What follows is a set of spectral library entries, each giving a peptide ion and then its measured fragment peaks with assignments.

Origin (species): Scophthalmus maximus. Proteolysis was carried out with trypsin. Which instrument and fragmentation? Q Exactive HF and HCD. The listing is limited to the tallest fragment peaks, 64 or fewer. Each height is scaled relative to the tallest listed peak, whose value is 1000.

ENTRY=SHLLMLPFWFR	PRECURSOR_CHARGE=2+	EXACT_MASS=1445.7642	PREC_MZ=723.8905
MZ | RelativeIntensity | ion
---: | ---: | ---:
110.071 | 186 | H immonium
120.081 | 436 | F immonium
129.102 | 166 | 
136.076 | 342 | 
147.113 | 98 | 
157.134 | 134 | 
159.092 | 171 | W immonium
173.128 | 67 | 
175.120 | 174 | y1
185.129 | 122 | 
197.104 | 98 | a2
199.181 | 93 | int. LL-CO
201.124 | 97 | 
208.072 | 150 | 
215.140 | 92 | 
225.098 | 1000 | b2
225.981 | 80 | 
227.175 | 105 | int. LL
228.134 | 81 | 
242.151 | 94 | 
243.135 | 91 | 
262.086 | 124 | 
263.139 | 211 | 
283.144 | 83 | 
338.182 | 565 | b3
375.169 | 75 | 
420.201 | 106 | 
442.193 | 182 | 
451.267 | 207 | b4
491.238 | 249 | y3-NH3
555.280 | 178 | 
561.766 | 118 | 
582.306 | 138 | b5
604.324 | 223 | 
675.344 | 68 | 
677.370 | 82 | b6-H2O
680.378 | 69 | y10^2
695.387 | 103 | b6
697.368 | 111 | 
733.368 | 171 | 
735.365 | 81 | y5-NH3
746.395 | 109 | 
748.374 | 74 | 
752.384 | 412 | y5
804.404 | 341 | 
834.463 | 115 | 
861.472 | 90 | 
865.478 | 288 | y6
881.481 | 79 | 
898.988 | 79 | 
899.474 | 81 | 
915.451 | 70 | 
926.483 | 81 | 
933.448 | 274 | 
938.519 | 106 | 
955.519 | 70 | 
975.495 | 79 | 
996.508 | 453 | y7
1046.529 | 109 | 
1048.530 | 83 | 
1109.598 | 661 | y8
1136.615 | 77 | 
1188.616 | 75 | 
1222.685 | 540 | y9
//
Chance of being right: 99%

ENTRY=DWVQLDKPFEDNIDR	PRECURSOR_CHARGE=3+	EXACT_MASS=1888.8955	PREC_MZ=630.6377
MZ | RelativeIntensity | ion
---: | ---: | ---:
110.072 | 173 | 
120.081 | 542 | F immonium
129.102 | 568 | 
130.066 | 106 | 
130.087 | 151 | 
136.076 | 171 | 
143.044 | 124 | 
147.112 | 142 | 
159.092 | 161 | W immonium
160.086 | 90 | 
173.129 | 163 | 
175.119 | 402 | y1
180.102 | 407 | 
187.087 | 166 | 
187.110 | 99 | 
197.130 | 165 | 
200.766 | 106 | 
225.964 | 189 | 
226.119 | 124 | 
228.134 | 216 | int. VQ
261.127 | 340 | 
267.150 | 290 | 
268.157 | 128 | 
274.118 | 612 | a2
284.104 | 122 | b2-H2O
302.113 | 1000 | b2
503.242 | 132 | y8^2
542.275 | 125 | 
556.809 | 114 | 
589.369 | 241 | 
599.313 | 115 | 
624.791 | 115 | y10^2
680.803 | 197 | 
681.342 | 282 | y11^2
688.426 | 127 | 
689.439 | 161 | 
724.367 | 406 | 
730.376 | 123 | 
730.888 | 114 | 
736.366 | 219 | y12-H2O^2
736.857 | 550 | y12-NH3^2
745.373 | 304 | y12^2
746.358 | 118 | 
794.905 | 441 | y13^2
837.451 | 348 | 
908.424 | 126 | y7
964.530 | 136 | 
965.518 | 145 | 
1000.505 | 837 | 
1005.453 | 712 | y8
1133.538 | 127 | y9
1342.315 | 111 | 
1663.952 | 133 | 
//
Chance of being right: 99%

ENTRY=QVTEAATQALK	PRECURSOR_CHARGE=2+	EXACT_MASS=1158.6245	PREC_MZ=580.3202
MZ | RelativeIntensity | ion
---: | ---: | ---:
110.071 | 66 | 
120.081 | 35 | 
129.102 | 167 | y1-H2O
130.086 | 113 | y1-NH3
136.076 | 41 | 
138.055 | 41 | 
141.066 | 39 | 
147.113 | 244 | y1
155.118 | 42 | 
159.076 | 76 | 
175.119 | 35 | 
182.129 | 215 | 
183.113 | 312 | 
185.164 | 62 | 
187.072 | 66 | 
200.139 | 641 | a2
203.103 | 90 | int. TE-CO
210.124 | 171 | b2-H2O
211.107 | 84 | b2-NH3
213.088 | 81 | int. TE-H2O
213.160 | 36 | 
228.134 | 216 | b2
231.098 | 169 | int. TE
258.109 | 32 | 
260.198 | 84 | y2
294.145 | 61 | 
301.150 | 50 | int. ATQ
302.134 | 72 | int. TEA
311.174 | 36 | b3-H2O
312.155 | 162 | b3-NH3
329.184 | 31 | b3
331.233 | 95 | y3
372.189 | 37 | int. AATQ
423.188 | 100 | 
440.217 | 49 | b4-H2O
441.200 | 99 | b4-NH3
457.752 | 45 | y9-H2O^2
459.294 | 49 | y4
466.754 | 32 | y9^2
512.238 | 68 | b5-NH3
553.793 | 37 | 
560.340 | 202 | y5
562.310 | 106 | 
562.803 | 72 | 
571.314 | 904 | p-H2O^2
582.294 | 33 | b6-H2O
631.378 | 382 | y6
655.311 | 37 | 
666.320 | 41 | 
673.315 | 35 | 
683.381 | 81 | 
702.415 | 592 | y7
707.308 | 39 | 
763.849 | 40 | 
770.411 | 36 | 
811.391 | 46 | b8-H2O
813.439 | 59 | y8-H2O
831.458 | 266 | y8
882.432 | 118 | b9-H2O
883.455 | 64 | 
914.493 | 32 | y9-H2O
932.505 | 1000 | y9
995.518 | 38 | b10-H2O
1031.565 | 67 | y10
//
Chance of being right: 99%

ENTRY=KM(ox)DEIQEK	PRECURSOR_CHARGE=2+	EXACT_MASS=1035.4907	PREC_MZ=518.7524
MZ | RelativeIntensity | ion
---: | ---: | ---:
116.071 | 88 | 
129.102 | 456 | y1-H2O
130.086 | 103 | y1-NH3
131.081 | 92 | 
143.082 | 123 | 
145.060 | 44 | 
147.113 | 229 | y1
159.076 | 153 | 
161.092 | 550 | 
171.076 | 386 | 
177.101 | 27 | 
189.087 | 501 | 
212.140 | 40 | b2-CH4SO
225.966 | 28 | 
228.098 | 28 | 
240.135 | 46 | 
242.113 | 310 | 
246.108 | 26 | 
258.111 | 33 | 
258.145 | 91 | y2-H2O
260.124 | 71 | 
276.154 | 81 | y2
329.145 | 37 | 
333.176 | 143 | 
337.162 | 33 | 
347.158 | 33 | 
380.680 | 28 | 
387.189 | 42 | y3-NH3
398.167 | 26 | 
404.214 | 49 | y3
416.193 | 30 | 
459.712 | 43 | 
462.217 | 75 | 
477.747 | 30 | 
478.240 | 148 | 
479.221 | 33 | 
486.753 | 377 | p-CH4SO^2
488.221 | 101 | 
501.232 | 47 | 
502.223 | 33 | 
510.238 | 312 | p-NH3^2
533.255 | 168 | 
604.294 | 185 | 
616.257 | 29 | b5-NH3
632.255 | 30 | 
633.289 | 63 | b5
646.331 | 43 | y5
691.326 | 402 | 
742.329 | 28 | 
744.328 | 30 | b6-NH3
760.341 | 43 | 
761.362 | 236 | b6
778.357 | 782 | 
813.377 | 30 | 
826.393 | 39 | b7-CH4SO
831.379 | 78 | 
844.404 | 172 | y7-CH4SO
849.185 | 30 | 
849.395 | 1000 | 
890.396 | 46 | b7
908.406 | 202 | y7
910.416 | 31 | 
918.414 | 44 | 
936.427 | 213 | 
//
Chance of being right: 98%

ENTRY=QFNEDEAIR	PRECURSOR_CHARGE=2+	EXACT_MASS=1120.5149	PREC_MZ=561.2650
MZ | RelativeIntensity | ion
---: | ---: | ---:
110.071 | 141 | 
120.080 | 196 | F immonium
129.102 | 326 | 
130.086 | 73 | 
136.076 | 117 | 
141.101 | 57 | 
145.097 | 129 | 
147.112 | 131 | 
158.092 | 67 | y1-NH3
159.092 | 58 | 
169.097 | 181 | 
173.091 | 132 | 
175.119 | 554 | y1
186.123 | 75 | 
187.143 | 60 | 
193.109 | 154 | 
204.134 | 178 | 
215.139 | 59 | 
221.104 | 54 | 
230.128 | 109 | 
231.114 | 330 | 
244.092 | 68 | 
244.166 | 55 | 
248.139 | 151 | a2
258.121 | 51 | b2-H2O
259.106 | 94 | b2-NH3
259.140 | 71 | 
274.187 | 58 | 
282.181 | 123 | 
288.203 | 96 | y2
330.177 | 62 | 
333.188 | 301 | 
341.217 | 56 | 
359.239 | 132 | y3
373.149 | 127 | b3-NH3
406.191 | 62 | 
470.271 | 58 | y4-H2O
488.285 | 209 | y4
528.246 | 121 | 
531.757 | 1000 | 
535.267 | 258 | 
543.280 | 152 | 
545.232 | 109 | 
551.769 | 126 | 
552.259 | 746 | p-H2O^2
587.316 | 84 | 
603.309 | 311 | y5
650.293 | 159 | 
714.337 | 89 | y6-H2O
719.380 | 241 | 
732.348 | 145 | y6
781.331 | 278 | 
820.401 | 80 | 
836.411 | 78 | 
837.436 | 54 | 
846.396 | 541 | y7
894.415 | 122 | 
900.426 | 72 | 
949.466 | 100 | 
951.439 | 546 | 
961.412 | 52 | 
993.459 | 115 | y8
1062.504 | 352 | 
1063.493 | 155 | 
//
Chance of being right: 99%